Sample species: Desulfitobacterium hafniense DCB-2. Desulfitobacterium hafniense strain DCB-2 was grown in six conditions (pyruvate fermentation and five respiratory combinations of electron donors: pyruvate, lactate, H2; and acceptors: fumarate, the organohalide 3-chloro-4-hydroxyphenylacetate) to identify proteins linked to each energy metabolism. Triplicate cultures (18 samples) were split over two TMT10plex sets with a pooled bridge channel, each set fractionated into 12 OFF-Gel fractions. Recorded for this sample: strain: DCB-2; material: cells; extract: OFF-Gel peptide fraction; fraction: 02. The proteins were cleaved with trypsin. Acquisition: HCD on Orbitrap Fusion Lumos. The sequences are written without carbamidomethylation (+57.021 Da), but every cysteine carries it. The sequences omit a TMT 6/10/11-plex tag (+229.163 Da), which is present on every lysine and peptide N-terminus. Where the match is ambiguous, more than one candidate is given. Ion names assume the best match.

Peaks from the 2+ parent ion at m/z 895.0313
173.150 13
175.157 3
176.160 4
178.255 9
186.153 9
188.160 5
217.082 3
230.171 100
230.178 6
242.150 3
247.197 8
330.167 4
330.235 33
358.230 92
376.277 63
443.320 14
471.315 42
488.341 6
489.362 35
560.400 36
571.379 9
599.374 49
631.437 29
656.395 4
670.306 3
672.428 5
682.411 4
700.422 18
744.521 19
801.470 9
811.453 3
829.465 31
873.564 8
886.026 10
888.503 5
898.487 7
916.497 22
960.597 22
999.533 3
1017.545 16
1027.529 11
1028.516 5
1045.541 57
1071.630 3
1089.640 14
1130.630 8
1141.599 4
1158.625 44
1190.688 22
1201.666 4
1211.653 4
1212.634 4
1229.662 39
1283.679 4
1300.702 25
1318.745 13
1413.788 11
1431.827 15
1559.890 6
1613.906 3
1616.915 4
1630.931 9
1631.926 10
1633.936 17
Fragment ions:
cleaved tag: 230.171
b1: 358.230
y1: 376.277
b7: 1045.541
b3: 599.374
b8: 1158.625
b2: 471.315
b9: 1229.662
y3: 560.400
y2: 489.362
a1: 330.235
b5: 829.465
y4: 631.437
b10: 1300.702
y7: 960.597
y9: 1190.688
b6: 916.497
y5: 744.521
b4: 700.422
a7: 1017.545
y11: 1431.827
y8: 1089.640
a2: 443.320
y10: 1318.745
b7-H2O: 1027.529
b11: 1413.788
parent-H2O^2: 886.026
a3: 571.379
a5: 801.470
y6: 873.564
a8: 1130.630
b6-H2O: 898.487
a4: 672.428
b7-NH3: 1028.516
a6: 888.503
int(SEL): 330.167
a9: 1201.666
b10-NH3: 1283.679
b9-NH3: 1212.634
b9-H2O: 1211.653
b4-H2O: 682.411
b8-NH3: 1141.599
y8-H2O: 1071.630
b5-H2O: 811.453
int(ES): 217.082
int(LQ): 242.150
Interpretation: QLQTESELAALK [0.99]
Modified residues: only the fixed ones | Precursor error: +4.6 ppm | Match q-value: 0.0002 | Protein: Uncharacterized protein (Dhaf_4157, B8FTS3) | Species: Desulfitobacterium hafniense | Stretches of unproven order: none